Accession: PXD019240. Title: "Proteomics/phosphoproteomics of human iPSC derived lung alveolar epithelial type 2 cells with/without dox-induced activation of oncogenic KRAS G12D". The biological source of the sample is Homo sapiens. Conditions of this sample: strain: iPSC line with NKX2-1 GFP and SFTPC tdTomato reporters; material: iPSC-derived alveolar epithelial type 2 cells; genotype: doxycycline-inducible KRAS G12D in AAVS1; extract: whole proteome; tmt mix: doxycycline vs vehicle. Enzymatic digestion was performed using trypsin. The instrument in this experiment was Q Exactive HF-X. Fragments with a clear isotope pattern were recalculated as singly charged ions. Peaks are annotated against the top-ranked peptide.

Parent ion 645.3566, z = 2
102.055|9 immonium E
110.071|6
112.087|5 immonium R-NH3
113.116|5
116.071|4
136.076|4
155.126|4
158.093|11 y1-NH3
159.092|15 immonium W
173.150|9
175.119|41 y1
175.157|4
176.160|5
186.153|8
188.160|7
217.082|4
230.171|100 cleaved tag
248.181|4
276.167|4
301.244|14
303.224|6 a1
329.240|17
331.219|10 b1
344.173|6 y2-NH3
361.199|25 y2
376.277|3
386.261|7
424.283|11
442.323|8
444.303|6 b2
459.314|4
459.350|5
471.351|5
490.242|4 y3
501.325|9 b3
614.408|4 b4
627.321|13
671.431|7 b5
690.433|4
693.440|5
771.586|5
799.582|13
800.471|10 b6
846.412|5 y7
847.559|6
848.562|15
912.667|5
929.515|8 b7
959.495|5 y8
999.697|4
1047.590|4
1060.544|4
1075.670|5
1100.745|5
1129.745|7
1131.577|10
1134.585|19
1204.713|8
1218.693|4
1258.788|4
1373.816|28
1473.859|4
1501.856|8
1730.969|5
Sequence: [TMT6plex]-TLGLGEEWR
How sure: 99%
Chemical formula: C55[13C]4H93N14[15N]O17; Protein's organism: Homo sapiens; Precursor neutral mass: 1288.699 Da